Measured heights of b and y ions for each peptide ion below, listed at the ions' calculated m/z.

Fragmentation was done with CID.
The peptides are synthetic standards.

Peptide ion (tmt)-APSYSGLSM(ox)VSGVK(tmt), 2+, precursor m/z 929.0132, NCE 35
    301.207,70% b1
    376.276,100% y1
    398.260,4% b2
    475.344,15% y2
    476.770,4% y7++
    485.292,13% b3
    532.366,46% y3
    533.312,10% y8++
    561.823,3% y9++
    605.339,7% y10++
    619.398,82% y4
    648.355,32% b4
    686.871,3% y11++
    718.466,41% y5
    730.387,3% y12++
    735.387,30% b5
    778.913,70% y13++
    792.409,15% b6
    865.501,35% y6
    905.493,46% b7
    952.534,32% y7
    992.525,23% b8
    1065.618,8% y8
    1122.639,25% y9
    1139.560,15% b9
    1209.671,31% y10
    1238.629,24% b10
    1325.661,17% b11
    1372.734,7% y11
    1382.682,8% b12
    1459.766,3% y12
    1481.751,46% b13
    1556.819,99% y13

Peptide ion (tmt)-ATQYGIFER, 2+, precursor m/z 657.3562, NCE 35
    301.207,25% b1
    304.162,3% y2
    311.171,6% y5++
    402.255,16% b2
    451.230,11% y3
    530.314,44% b3
    564.314,4% y4
    621.336,29% y5
    693.377,26% b4
    750.398,56% b5
    784.399,37% y6
    863.482,100% b6
    912.457,17% y7
    1010.551,44% b7
    1013.505,55% y8
    1139.593,86% b8

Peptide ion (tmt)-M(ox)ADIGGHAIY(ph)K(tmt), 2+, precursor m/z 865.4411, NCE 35
    376.276,37% y1
    377.206,25% b1
    448.243,8% b2
    464.231,2% b7++
    470.746,1% y5++
    499.257,98% y6++
    527.768,2% y7++
    556.292,2% b9++
    563.270,100% b3
    584.310,6% y8++
    619.305,55% y2
    641.823,2% y9++
    676.354,34% b4
    677.807,32% b10++
    732.389,37% y3
    733.375,40% b5
    790.397,12% b6
    803.427,77% y4
    927.456,18% b7
    940.485,21% y5
    997.507,23% y6
    998.493,47% b8
    1054.528,39% y7
    1111.577,16% b9
    1167.612,87% y8
    1282.639,5% y9
    1353.677,6% y10
    1354.606,17% b10

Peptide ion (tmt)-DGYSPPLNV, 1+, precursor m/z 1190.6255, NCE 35
    345.197,5% b1
    402.219,7% b2
    442.266,3% y4
    539.319,100% y5
    565.282,43% b3
    626.351,8% y6
    652.314,100% b4
    749.367,8% b5
    846.419,7% b6
    959.504,58% b7
    1073.547,98% b8

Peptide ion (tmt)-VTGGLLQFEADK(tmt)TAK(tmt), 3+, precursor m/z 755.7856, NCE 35
    329.239,11% b1
    376.276,9% y1
    430.286,4% b2
    447.313,7% y2
    453.313,100% y4++
    487.308,2% b3
    510.826,5% y5++
    544.329,5% b4
    546.345,20% y6++
    548.361,11% y3
    610.866,7% y7++
    657.413,14% b5
    684.400,11% y8++
    748.430,5% y9++
    770.497,9% b6
    804.972,9% y10++
    859.498,8% b12++
    861.514,4% y11++
    890.024,7% y12++
    898.556,12% b7
    905.618,9% y4
    910.022,12% b13++
    918.535,11% y13++
    945.540,10% b14++
    969.059,32% y14++
    1020.645,5% y5
    1045.624,16% b8
    1091.682,4% y6
    1174.667,8% b9
    1220.725,3% y7
    1245.704,3% b10
    1360.731,27% b11
    1367.793,3% y8

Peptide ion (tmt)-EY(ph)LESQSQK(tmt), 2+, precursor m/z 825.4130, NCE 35
    359.213,30% b1
    360.216,4% y4++
    376.276,59% y1
    403.732,1% y5++
    468.253,1% y6++
    504.334,19% y2
    591.366,57% y3
    602.242,26% b2
    646.310,4% y8++
    715.327,40% b3
    719.425,27% y4
    806.457,100% y5
    844.369,67% b4
    931.401,9% b5
    935.500,33% y6
    1048.584,31% y7
    1059.460,27% b6
    1146.492,7% b7
    1274.550,26% b8
    1291.613,23% y8

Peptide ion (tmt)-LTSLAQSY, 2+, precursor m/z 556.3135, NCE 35
    182.081,11% y1
    269.113,49% y2
    343.254,4% b1
    397.172,13% y3
    444.302,4% b2
    468.209,11% y4
    531.334,13% b3
    581.293,2% y5
    644.418,25% b4
    715.455,36% b5
    769.373,9% y7
    843.514,100% b6
    930.546,13% b7

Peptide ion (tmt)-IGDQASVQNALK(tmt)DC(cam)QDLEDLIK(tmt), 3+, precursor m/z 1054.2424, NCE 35
    343.254,3% b1
    359.239,1% y4++
    376.276,19% y1
    400.276,3% b2
    489.360,8% y2
    515.303,52% b3
    601.845,2% y8++
    602.444,43% y3
    643.361,6% b4
    681.860,2% y9++
    714.398,7% b5
    717.471,14% y4
    801.430,10% b6
    842.493,27% b12++
    846.513,6% y5
    900.499,86% b7
    918.003,13% y11++
    959.597,41% y6
    974.545,5% y12++
    980.022,7% b14++
    1010.063,8% y13++
    1028.557,10% b8
    1044.051,8% b15++
    1067.085,5% y14++
    1074.624,7% y7
    1101.565,75% b16++
    1131.114,7% y15++
    1142.600,5% b9
    1158.107,12% b17++
    1180.648,7% y16++
    1202.683,3% y8
    1213.637,9% b10
    1222.628,19% b18++
    1224.164,12% y17++
    1259.683,11% y18++
    1280.142,100% b19++
    1323.712,50% y19++
    1326.721,10% b11
    1336.684,24% b20++
    1362.714,28% y9
    1381.226,2% y20++
    1393.226,31% b21++
    1409.736,17% y21++
    1477.741,12% y10
    1683.979,1% b12
    1799.006,2% b13
    1834.998,2% y11
    1948.083,2% y12

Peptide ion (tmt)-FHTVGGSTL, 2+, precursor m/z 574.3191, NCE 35
    233.150,11% y2
    320.182,2% y3
    357.710,9% b4++
    377.239,8% b1
    386.203,18% y8++
    414.732,73% b6++
    434.225,14% y5
    458.248,80% b7++
    508.772,100% b8++
    514.298,22% b2
    533.293,15% y6
    615.345,25% b3
    634.341,7% y7
    714.414,74% b4
    771.400,18% y8
    828.457,24% b6
    915.489,14% b7
    1016.536,1% b8

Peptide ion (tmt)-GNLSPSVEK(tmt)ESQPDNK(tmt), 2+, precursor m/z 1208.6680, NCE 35
    376.276,8% y1
    401.235,13% b2
    490.319,100% y2
    514.319,22% b3
    601.351,44% b4
    605.346,3% y3
    685.906,4% b9++
    702.398,100% y4
    750.427,6% b10++
    766.920,6% y9++
    785.435,12% b6
    793.943,2% b11++
    816.454,2% y10++
    830.457,7% y5
    857.972,17% b12++
    859.970,3% y11++
    884.504,16% b7
    906.499,2% b13++
    908.496,44% y12++
    917.489,43% y6
    952.012,19% y13++
    964.012,93% b14++
    1008.554,10% y14++
    1013.547,41% b8
    1021.034,21% b15++
    1046.532,18% y7
    1065.576,9% y15++
    1370.804,20% b9
    1403.789,37% y8
    1499.847,43% b10
    1532.832,20% y9
    1586.879,15% b11
    1631.901,6% y10
    1714.938,77% b12
    1718.932,6% y11
    1815.985,43% y12
    1903.017,13% y13
    1927.017,98% b14